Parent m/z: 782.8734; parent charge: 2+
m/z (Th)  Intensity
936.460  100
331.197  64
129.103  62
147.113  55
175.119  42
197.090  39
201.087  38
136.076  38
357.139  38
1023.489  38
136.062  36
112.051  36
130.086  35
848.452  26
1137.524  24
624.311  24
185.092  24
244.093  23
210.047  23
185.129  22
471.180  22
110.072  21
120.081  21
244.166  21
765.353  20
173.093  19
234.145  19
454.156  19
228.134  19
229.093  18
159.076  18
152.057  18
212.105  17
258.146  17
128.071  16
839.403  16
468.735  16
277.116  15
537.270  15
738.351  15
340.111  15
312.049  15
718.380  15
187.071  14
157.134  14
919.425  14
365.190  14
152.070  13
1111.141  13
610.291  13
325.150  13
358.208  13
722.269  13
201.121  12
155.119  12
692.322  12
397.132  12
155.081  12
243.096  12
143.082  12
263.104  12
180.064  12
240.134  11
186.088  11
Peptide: EALNNSPSQSSFQR, very strong, 99%
Chemical formula: C64H101N21O25
Mass error: +2.9 ppm
Bonds covered: 7 of 13
Protein match: Na(+)/H(+) exchanger protein 7 (pbo-4, G5EBK1)
Taxon: Caenorhabditis elegans
Precursor neutral mass: 1563.732 Da
Annotated peaks: 120.081 [imm. F] | 173.093 [a2] | 175.119 [y1] | 201.087 [b2] | 468.735 [y8(2+)] | 624.311 [y5] | 839.403 [y7] | 919.425 [y8-NH3] | 936.460 [y8] | 1023.489 [y9] | 1137.524 [y10]

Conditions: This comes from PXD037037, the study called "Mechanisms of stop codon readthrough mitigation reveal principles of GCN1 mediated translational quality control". The study covers Caenorhabditis elegans and Homo sapiens. Proteins were subjected to digestion with trypsin. Acquired on Q Exactive HF with HCD.